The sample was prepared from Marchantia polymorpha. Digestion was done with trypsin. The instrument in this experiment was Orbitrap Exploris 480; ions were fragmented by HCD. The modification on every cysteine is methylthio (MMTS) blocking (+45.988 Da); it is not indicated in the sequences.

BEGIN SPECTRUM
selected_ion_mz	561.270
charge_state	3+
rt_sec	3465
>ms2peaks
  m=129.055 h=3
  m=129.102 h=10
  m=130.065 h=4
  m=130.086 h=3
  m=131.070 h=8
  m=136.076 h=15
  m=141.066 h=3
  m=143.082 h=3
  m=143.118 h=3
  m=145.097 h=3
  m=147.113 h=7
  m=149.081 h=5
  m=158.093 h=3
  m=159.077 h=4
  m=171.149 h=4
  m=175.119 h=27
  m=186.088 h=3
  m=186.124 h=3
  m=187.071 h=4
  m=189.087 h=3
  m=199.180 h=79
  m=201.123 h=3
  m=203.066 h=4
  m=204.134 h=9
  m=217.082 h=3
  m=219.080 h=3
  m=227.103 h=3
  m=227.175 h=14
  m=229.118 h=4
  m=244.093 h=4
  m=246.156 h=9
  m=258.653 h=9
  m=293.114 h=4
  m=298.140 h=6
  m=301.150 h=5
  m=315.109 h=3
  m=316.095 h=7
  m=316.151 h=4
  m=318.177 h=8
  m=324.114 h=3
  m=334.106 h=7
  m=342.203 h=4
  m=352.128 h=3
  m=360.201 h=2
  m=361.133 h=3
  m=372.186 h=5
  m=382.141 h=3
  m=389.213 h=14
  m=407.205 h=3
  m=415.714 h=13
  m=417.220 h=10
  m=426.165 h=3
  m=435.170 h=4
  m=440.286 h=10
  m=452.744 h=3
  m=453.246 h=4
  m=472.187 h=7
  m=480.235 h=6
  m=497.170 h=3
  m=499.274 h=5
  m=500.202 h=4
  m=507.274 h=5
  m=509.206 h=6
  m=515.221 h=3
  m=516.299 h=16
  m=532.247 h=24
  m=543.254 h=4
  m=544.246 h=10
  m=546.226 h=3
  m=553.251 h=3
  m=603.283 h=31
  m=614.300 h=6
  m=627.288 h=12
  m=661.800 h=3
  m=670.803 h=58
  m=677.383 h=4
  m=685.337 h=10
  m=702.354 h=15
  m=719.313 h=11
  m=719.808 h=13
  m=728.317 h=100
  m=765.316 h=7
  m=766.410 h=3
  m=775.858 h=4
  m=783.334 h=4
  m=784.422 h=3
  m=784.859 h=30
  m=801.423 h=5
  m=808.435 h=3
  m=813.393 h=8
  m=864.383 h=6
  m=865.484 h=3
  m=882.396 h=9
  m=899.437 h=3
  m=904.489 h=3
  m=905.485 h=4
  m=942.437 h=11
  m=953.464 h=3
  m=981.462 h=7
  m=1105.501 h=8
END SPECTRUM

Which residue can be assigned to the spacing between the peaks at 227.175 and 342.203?
Measured gap 115.028 versus residue mass 115.027: a match to aspartate (D).

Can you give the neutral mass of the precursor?
From (m/z − 1.00728) × 3 we get 1680.788 Da.

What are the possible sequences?
LLDSMYEQADANRR - 0.99

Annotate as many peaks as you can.
ion	m/z
y1	175.119
y4	516.299
y4++	258.653
y7++	415.714
y8++	480.235
y10++	627.288
y11++	670.803
y12++	728.317
y13++	784.859
b2	227.175
b3	342.203
y1-NH3	158.093
y4-NH3	499.274
y5-NH3	614.300
y6-NH3	685.337
y7-NH3	813.393
y7-NH3++	407.205
y8-NH3	942.437
y9-NH3	1105.501
y9-NH3++	553.251
y11-H2O++	661.800
y12-H2O++	719.313
y12-NH3++	719.808
y13-H2O++	775.858
a2	199.180
int AD-CO	159.077
int AN	186.088
int AD	187.071
int LD-CO	201.123
int DS	203.066
int SM	219.080
int LD	229.118
int YE	293.114
int LDS-H2O	298.140
int DSM-H2O	316.095
int LDS	316.151
int DSM	334.106
int SMY	382.141
int DSMY	497.170
imm. Y	136.076

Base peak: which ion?
m/z 728.317 is due to y12++, that is, the last 12 residues (DSMYEQADANRR), charge 2+.

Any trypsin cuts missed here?
Yes, 1: after R13.

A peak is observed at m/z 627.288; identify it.
The ion y10++ accounts for m/z 627.288: the last 10 residues (MYEQADANRR), charge 2+.

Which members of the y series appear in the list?
y1, y4, y7, y8, y10, y11, y12 and y13.